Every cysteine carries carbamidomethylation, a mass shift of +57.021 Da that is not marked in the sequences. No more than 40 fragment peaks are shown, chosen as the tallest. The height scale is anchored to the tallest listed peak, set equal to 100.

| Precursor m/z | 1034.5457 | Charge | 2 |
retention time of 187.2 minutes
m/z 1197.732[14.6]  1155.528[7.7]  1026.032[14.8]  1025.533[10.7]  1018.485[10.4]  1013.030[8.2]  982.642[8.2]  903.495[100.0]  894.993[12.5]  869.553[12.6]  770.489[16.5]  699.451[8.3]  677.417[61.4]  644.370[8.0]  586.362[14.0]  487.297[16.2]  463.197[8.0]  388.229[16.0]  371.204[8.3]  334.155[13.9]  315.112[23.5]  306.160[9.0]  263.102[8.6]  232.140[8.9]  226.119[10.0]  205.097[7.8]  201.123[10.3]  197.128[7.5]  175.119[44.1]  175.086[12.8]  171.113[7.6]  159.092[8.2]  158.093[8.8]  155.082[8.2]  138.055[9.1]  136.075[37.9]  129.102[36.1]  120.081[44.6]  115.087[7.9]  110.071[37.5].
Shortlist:
#1 FDSSYDRNTLVAIVVGVGR | firm, 99%
Formula: C91H146N26O29
Precursor mass error: +0.9 ppm
Intensity explained: 66%
Bond coverage: 12 of 18
From protein: Peptidyl-prolyl cis-trans isomerase FKBP10 (FKBP10, Q96AY3)
Position in protein: 79-97
Order not fixed by the main ion series: F1-D2, S3-D6, N8-T9, G16-V17
Ions assigned: 175.119 [y1], 232.140 [y2], 388.229 [y4], 487.297 [y5], 586.362 [y6], 699.451 [y7], 770.489 [y8], 869.553 [y9], 982.642 [y10], 1197.732 [y12], 677.417 [y13^2], 903.495 [y17^2], 263.102 [b2], 158.093 [y1-NH3], 371.204 [y4-NH3], 894.993 [y17-NH3^2], 1025.533 [p-H2O^2], 1026.032 [p-NH3^2], 171.113 [int(VA)], 120.081 [imm F], 136.075 [imm Y]

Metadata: Sample: Homo sapiens. Recorded for this sample: material: primary fibroblasts; treatment: interleukin 1-beta; extract: cytoplasmic fraction; method: Q Exactive, data-dependent, label-free. The protease here was trypsin. Fragmentation used: HCD.